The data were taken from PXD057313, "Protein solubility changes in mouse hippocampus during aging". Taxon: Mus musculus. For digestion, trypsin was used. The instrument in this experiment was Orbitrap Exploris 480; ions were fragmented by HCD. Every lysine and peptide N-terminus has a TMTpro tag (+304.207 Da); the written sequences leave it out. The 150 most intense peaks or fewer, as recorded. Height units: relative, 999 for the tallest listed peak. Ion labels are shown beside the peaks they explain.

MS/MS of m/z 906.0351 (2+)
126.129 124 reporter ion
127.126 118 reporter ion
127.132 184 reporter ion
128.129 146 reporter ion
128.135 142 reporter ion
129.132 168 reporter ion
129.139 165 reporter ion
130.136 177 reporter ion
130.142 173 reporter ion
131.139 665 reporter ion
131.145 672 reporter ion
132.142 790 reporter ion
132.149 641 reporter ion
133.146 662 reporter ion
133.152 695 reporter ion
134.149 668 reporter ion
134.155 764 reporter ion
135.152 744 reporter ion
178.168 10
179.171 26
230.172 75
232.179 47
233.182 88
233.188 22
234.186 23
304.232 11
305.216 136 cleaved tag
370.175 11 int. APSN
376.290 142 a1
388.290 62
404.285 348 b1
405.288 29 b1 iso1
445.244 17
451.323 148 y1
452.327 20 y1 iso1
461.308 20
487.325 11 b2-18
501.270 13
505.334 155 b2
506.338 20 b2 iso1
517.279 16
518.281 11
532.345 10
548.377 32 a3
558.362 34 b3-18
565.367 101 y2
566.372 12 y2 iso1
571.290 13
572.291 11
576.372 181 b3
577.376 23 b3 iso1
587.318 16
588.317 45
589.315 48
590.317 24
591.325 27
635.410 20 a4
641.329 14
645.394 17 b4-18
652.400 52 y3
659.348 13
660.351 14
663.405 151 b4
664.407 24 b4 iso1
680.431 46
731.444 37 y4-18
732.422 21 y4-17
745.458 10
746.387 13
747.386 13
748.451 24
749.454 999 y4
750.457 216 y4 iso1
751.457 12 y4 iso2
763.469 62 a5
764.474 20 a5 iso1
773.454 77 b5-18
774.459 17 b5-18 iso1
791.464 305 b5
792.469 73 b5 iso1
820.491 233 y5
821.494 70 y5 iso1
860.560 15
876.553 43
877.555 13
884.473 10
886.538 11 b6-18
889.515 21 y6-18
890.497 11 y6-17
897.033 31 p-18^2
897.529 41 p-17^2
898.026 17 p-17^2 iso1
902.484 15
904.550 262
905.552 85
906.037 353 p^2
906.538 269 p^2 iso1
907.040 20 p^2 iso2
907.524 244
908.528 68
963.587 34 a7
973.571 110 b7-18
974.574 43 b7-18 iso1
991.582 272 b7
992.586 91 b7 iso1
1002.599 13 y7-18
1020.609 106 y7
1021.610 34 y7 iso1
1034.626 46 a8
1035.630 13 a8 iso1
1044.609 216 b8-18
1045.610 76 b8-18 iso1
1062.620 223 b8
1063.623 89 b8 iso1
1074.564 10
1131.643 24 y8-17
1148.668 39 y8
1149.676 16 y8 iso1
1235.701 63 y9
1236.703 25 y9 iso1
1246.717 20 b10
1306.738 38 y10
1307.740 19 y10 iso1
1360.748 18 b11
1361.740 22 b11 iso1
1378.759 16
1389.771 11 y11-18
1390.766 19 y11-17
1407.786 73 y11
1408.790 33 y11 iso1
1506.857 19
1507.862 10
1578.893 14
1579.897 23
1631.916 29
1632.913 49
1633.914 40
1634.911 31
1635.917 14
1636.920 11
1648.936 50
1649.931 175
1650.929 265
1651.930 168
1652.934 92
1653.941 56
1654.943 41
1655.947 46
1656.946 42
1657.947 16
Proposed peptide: VTASQLSAPSNK [secure, 99%]
Chemical formula: C66[13C]14H137N17[15N]4O25
Monoisotopic mass: 1810.0446 Da
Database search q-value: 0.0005
Neutral mass: 1810.056 Da
Residues the ladder does not order: L6-S7